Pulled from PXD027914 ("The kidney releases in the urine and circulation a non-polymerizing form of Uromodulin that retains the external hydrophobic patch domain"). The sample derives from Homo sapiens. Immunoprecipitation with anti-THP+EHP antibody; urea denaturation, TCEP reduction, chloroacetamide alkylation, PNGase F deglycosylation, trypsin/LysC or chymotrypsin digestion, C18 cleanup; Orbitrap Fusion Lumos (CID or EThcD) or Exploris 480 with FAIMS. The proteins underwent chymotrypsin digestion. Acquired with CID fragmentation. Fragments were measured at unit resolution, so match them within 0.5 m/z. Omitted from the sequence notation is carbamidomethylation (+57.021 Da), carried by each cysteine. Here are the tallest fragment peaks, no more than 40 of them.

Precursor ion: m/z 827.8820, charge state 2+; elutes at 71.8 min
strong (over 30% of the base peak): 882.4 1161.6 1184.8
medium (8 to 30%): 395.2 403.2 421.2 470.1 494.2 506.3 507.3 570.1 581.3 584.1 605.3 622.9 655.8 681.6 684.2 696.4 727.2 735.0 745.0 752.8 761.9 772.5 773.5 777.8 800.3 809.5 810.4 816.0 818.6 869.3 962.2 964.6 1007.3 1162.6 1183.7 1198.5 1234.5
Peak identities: y(3) at 421.2, y(5) at 605.3, y(10) at 1161.6, y(10)^2+ at 581.3, b(3) at 395.2, b(4) at 494.2, b(11) at 1234.5, y(3)-H2O at 403.2, y(10) iso1 at 1162.6
Leading candidate: SM[Oxidation]CVPDQDTAIRVF
Certainty: more likely than not